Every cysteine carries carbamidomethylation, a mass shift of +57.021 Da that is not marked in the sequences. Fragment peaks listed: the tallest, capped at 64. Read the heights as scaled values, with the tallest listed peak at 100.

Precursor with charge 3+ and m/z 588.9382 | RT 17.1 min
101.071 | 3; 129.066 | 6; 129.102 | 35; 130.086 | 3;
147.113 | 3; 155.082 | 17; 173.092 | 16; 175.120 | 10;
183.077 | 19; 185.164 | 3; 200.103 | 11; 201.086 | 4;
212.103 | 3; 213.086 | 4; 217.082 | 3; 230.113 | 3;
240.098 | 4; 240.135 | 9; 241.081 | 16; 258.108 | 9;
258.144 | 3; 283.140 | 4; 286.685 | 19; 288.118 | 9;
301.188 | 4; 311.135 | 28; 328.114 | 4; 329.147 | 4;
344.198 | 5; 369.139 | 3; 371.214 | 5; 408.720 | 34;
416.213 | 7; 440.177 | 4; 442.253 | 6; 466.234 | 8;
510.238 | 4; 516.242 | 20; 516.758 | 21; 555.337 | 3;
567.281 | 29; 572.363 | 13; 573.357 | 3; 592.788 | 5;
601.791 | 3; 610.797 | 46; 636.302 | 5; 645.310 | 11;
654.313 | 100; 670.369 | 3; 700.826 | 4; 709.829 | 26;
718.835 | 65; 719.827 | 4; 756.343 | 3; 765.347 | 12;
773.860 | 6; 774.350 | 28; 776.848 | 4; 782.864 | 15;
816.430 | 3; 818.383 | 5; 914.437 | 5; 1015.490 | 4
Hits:
#1 EAQESSTTDEDLAGRR 99%
Mods: none; Error: +0.3 ppm; Bond coverage: 12 of 15; Order taken from the database: L12-R15
Fragment annotation:
101.071 | 3 "Imm-Q"; 129.066 | 6 "int AG"; 129.102 | 35 "?"; 130.086 | 3 "?";
147.113 | 3 "?"; 155.082 | 17 "?"; 173.092 | 16 "a2"; 175.120 | 10 "y1";
183.077 | 19 "b2-H2O"; 185.164 | 3 "?"; 200.103 | 11 "int AQ"; 201.086 | 4 "b2";
212.103 | 3 "?"; 213.086 | 4 "?"; 217.082 | 3 "int ES"; 230.113 | 3 "int QE-CO";
240.098 | 4 "int QE-H2O"; 240.135 | 9 "?"; 241.081 | 16 "?"; 258.108 | 9 "int QE";
258.144 | 3 "?"; 283.140 | 4 "?"; 286.685 | 19 "y5²⁺"; 288.118 | 9 "?";
301.188 | 4 "?"; 311.135 | 28 "b3-H2O"; 328.114 | 4 "?"; 329.147 | 4 "b3";
344.198 | 5 "y6²⁺"; 369.139 | 3 "?"; 371.214 | 5 "y3-NH3"; 408.720 | 34 "y7²⁺";
416.213 | 7 "?"; 440.177 | 4 "b4-H2O"; 442.253 | 6 "y4-NH3"; 466.234 | 8 "y8²⁺";
510.238 | 4 "?"; 516.242 | 20 "?"; 516.758 | 21 "y9²⁺"; 555.337 | 3 "y5-NH3";
567.281 | 29 "y10²⁺"; 572.363 | 13 "y5"; 573.357 | 3 "?"; 592.788 | 5 "?";
601.791 | 3 "y11-H2O²⁺"; 610.797 | 46 "y11²⁺"; 636.302 | 5 "?"; 645.310 | 11 "y12-H2O²⁺";
654.313 | 100 "y12²⁺"; 670.369 | 3 "y6-NH3"; 700.826 | 4 "?"; 709.829 | 26 "y13-H2O²⁺";
718.835 | 65 "y13²⁺"; 719.827 | 4 "?"; 756.343 | 3 "?"; 765.347 | 12 "?";
773.860 | 6 "y14-H2O²⁺"; 774.350 | 28 "y14-NH3²⁺"; 776.848 | 4 "?"; 782.864 | 15 "y14²⁺";
816.430 | 3 "y7"; 818.383 | 5 "y15²⁺"; 914.437 | 5 "y8-NH3"; 1015.490 | 4 "y9-NH3"

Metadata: Sample conditions: run type: standard. Which fragmentation method? HCD. These are synthetic peptides, not a digest.